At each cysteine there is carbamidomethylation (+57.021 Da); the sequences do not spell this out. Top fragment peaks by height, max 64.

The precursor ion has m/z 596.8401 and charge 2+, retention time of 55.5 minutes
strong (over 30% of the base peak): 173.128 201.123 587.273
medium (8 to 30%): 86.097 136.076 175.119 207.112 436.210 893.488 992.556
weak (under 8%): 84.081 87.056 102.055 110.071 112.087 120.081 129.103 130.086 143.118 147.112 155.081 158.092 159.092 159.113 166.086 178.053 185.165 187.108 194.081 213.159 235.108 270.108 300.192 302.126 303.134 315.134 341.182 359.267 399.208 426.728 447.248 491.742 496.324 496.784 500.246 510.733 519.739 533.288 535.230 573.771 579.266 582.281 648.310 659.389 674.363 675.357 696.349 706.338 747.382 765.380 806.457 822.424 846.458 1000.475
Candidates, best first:
1. SLVSFYHLVK [almost certain]
Mods: none; Formula: C58H89N13O14; Mass error: +0.4 ppm; Bonds covered: 7 of 9; Protein: NAD(P)H-quinone oxidoreductase subunit J (ndhJ, P19125); Location: 85-94; Taxon: Synechocystis sp.; Neutral mass: 1191.666 Da
Explained peaks: Imm-K-NH3 = 84.081; Imm-L/I = 86.097; Imm-H = 110.071; Imm-F = 120.081; y1-H2O = 129.103; y1-NH3 = 130.086; Imm-Y = 136.076; y1 = 147.112; internal VS-CO = 159.113; a2 = 173.128; internal LV-CO = 185.165; internal VS = 187.108; b2 = 201.123; internal SF-CO = 207.112; internal LV = 213.159; internal SF = 235.108; b3 = 300.192; y3 = 359.267; y7^2 = 447.248; y4 = 496.324; y8^2 = 496.784; internal SFYH = 535.230; y5 = 659.389; y6 = 806.457; y7 = 893.488; y8 = 992.556

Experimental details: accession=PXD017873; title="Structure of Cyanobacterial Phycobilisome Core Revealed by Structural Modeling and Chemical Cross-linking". The specimen is from Synechocystis sp. PCC 6803 substr. GT-S. Conditions of this sample: treatment: BS3 chemical cross-linking. Proteins were cut into peptides with trypsin. Mass spectrometer used: Q Exactive HF.